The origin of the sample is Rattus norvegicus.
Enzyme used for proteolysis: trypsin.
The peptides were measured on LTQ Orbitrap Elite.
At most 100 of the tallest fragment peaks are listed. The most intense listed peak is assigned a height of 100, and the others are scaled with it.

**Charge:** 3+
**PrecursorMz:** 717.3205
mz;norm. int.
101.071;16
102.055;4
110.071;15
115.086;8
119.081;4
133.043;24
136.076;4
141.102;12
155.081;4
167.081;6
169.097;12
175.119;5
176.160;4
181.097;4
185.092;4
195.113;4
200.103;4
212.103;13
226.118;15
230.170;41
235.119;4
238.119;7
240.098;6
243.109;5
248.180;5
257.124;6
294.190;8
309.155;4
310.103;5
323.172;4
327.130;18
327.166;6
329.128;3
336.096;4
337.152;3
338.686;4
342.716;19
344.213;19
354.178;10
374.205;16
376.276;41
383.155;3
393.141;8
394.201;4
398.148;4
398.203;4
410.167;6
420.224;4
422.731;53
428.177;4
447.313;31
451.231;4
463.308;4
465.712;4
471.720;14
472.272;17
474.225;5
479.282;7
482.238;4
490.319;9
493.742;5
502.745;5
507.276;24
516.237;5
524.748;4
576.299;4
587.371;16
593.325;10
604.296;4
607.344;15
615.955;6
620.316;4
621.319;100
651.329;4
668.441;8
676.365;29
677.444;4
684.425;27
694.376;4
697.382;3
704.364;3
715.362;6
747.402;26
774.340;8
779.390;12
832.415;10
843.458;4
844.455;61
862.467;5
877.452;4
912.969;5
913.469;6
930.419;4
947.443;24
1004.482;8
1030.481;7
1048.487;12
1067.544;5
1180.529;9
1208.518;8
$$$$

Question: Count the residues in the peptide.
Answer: Number of residues: 14.

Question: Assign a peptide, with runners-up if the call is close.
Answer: [TMT6plex]-NYNPNDTC[Carbamidomethyl]PAS[Phospho]C[Carbamidomethyl]AK[TMT6plex]
Reliability: 99%

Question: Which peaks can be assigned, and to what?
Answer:
133.043  imm(C(cam))
136.076  imm(Y)
141.102  internal-PA-CO
169.097  internal-PA
212.103  internal-NP
230.170  whole tag
327.130  internal-PND
329.128  internal-C[Carbamidomethyl]PA
336.096  internal-PAS[Phospho]
338.686  y4-H3PO4(2+)
344.213  b1
374.205  y5-H3PO4(2+)
376.276  y1
422.731  y6-H3PO4(2+)
428.177  internal-PNDT
447.313  y2
471.720  y6(2+)
479.282  a2
502.745  y7-H3PO4(2+)
507.276  b2
593.325  a3
604.296  b3-NH3
607.344  y3
621.319  b3
676.365  y4-H3PO4
747.402  y5-H3PO4
774.340  y4
832.415  b5
844.455  y6-H3PO4
930.419  b6-NH3
947.443  b6
1004.482  y7-H3PO4
1030.481  b7-H2O
1048.487  b7
1180.529  a8
1208.518  b8

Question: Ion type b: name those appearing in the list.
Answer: b1, b2, b3, b5, b6, b7 and b8.

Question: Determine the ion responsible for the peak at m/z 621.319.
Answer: The peak at m/z 621.319 is the ion b3, which here means the first 3 residues (NYN), charge 1+.